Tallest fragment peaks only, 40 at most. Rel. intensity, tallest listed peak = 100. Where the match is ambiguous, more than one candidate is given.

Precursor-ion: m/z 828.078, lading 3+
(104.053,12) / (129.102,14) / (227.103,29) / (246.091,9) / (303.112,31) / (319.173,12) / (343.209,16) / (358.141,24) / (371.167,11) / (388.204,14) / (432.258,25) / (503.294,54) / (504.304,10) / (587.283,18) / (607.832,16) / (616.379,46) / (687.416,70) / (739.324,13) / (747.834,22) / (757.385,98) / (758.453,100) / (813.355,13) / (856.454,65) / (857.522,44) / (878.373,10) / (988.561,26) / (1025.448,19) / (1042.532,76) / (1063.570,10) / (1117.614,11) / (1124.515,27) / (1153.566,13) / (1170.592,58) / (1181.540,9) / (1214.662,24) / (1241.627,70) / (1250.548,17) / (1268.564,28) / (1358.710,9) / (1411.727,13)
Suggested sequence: ADGNPNTHAFVGSPEMVAAIAISGR, very high
Modified residues: none; Matched intensity: 56%; Protein: Aconitate hydratase A (Celly_0466, F0R9H9); Observed mass: 2481.212 Da; Stretches of unproven order: A1-A9, S23-R25
Fragment ions: imm M = 104.05 | int. PE = 227.10 | y3 = 319.17 | int. PEM = 358.14 | y4 = 432.26 | y5 = 503.29 | y12²⁺ = 607.83 | y6 = 616.38 | y7 = 687.42 | b15-NH3²⁺ = 739.32 | b15²⁺ = 747.83 | y8 = 758.45 | b16²⁺ = 813.36 | y9 = 857.52 | b9 = 878.37 | y10 = 988.56 | b10 = 1025.45 | y11 = 1117.61 | b11 = 1124.52 | b12 = 1181.54 | y12 = 1214.66 | b13-H2O = 1250.55 | b13 = 1268.56 | y14 = 1358.71
Probably co-isolated: MNGLAQWVGIEDAPR/2 at m/z 828.91, with b2 = 246.09 | b3 = 303.11 | y3 = 343.21 | y5 = 587.28 | y7 = 757.39 | y8 = 856.45 | y9 = 1042.53 | y10 = 1170.59 | y11 = 1241.63 | y13 = 1411.73

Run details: Species in the dataset: Cellulophaga lytica and Pseudosulfitobacter pseudonitzschiae. Experimental condition: material: cells from agar colonies; medium: RMAR agar (1.2% agar). The digest was prepared with trypsin. Acquisition details: instrument Orbitrap Exploris 480, fragmentation HCD.